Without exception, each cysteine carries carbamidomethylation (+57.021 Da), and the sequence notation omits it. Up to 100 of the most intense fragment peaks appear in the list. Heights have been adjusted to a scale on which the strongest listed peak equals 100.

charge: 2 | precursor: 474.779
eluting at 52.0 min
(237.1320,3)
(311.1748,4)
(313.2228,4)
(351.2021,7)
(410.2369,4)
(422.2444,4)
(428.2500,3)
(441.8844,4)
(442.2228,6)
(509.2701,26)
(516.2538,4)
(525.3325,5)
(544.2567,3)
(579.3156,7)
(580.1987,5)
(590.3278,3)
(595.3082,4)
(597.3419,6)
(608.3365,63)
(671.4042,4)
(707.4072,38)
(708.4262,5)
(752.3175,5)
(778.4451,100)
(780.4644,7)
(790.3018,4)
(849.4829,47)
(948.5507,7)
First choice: VAAVVSAFGK [99%]
PTMs: none; Elemental formula: C44H73N11O12; Share of listed intensity explained: 77%; Bond coverage: 7 of 9; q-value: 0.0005; Neutral mass: 947.543 Da; Order not shown by the fragments: F8-K10
Fragment assignments: 351.2021 y3 | 422.2444 y4 | 509.2701 y5 | 590.3278 y6-H2O | 608.3365 y6 | 707.4072 y7 | 778.4451 y8 | 849.4829 y9 | 948.5507 prec

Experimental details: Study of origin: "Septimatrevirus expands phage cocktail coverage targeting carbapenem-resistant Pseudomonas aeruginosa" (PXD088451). Digestion enzyme: trypsin. The instrument in this experiment was timsTOF HT.